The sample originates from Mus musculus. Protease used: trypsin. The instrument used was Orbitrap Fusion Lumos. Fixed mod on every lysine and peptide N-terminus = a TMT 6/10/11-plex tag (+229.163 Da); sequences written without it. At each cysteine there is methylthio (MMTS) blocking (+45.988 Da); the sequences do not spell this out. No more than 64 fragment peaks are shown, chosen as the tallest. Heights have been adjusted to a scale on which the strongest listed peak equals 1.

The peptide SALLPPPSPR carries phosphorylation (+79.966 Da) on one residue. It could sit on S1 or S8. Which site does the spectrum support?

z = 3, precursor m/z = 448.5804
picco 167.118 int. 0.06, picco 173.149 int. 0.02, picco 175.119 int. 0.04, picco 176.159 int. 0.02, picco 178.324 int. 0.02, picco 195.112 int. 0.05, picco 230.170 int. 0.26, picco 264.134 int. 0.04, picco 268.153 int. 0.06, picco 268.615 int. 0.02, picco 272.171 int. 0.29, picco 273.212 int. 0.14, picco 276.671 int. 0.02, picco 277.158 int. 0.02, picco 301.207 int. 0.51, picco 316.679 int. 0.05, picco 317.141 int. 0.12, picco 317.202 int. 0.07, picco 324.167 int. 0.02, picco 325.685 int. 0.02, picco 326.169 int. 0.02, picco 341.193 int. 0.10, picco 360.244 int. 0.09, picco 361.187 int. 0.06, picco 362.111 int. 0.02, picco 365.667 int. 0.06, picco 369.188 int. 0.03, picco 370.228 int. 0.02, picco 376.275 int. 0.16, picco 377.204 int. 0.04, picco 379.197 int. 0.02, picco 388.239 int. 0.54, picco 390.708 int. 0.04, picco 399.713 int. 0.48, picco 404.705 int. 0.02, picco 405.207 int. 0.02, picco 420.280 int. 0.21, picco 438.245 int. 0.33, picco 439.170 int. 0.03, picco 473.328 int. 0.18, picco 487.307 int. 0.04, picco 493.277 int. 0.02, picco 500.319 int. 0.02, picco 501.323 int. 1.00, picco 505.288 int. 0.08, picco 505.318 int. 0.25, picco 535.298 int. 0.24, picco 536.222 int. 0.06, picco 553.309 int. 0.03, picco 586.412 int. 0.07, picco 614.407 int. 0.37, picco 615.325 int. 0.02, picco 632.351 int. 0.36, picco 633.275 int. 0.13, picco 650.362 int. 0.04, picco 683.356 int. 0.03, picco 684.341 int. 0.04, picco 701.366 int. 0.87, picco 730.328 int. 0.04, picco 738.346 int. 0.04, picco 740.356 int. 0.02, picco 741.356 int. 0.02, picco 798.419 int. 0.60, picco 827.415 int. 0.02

Ion(s) b2 at 388.239, b3 at 501.323 and b4 at 614.407: match for S8, no match for S1. Result: site S8, SALLPPPS[+79.9663]PR.

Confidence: 0.99
Peak identities:
y1: 175.119
y2: 272.171
y3: 439.170
y4: 536.222
y4²⁺: 268.615
y5: 633.275
y5²⁺: 317.141
y6: 730.328
y6²⁺: 365.667
b1: 317.202
b2: 388.239
b3: 501.323
b4: 614.407
y3-H3PO4: 341.193
y4-H3PO4: 438.245
y5-H3PO4: 535.298
y5-H3PO4²⁺: 268.153
y6-H3PO4: 632.351
y6-H3PO4²⁺: 316.679
b2-H2O: 370.228
a2: 360.244
a3: 473.328
a4: 586.412
int(PP-CO): 167.118
int(PP): 195.112
int(PPS[+79.9663]): 362.111
whole tag: 230.170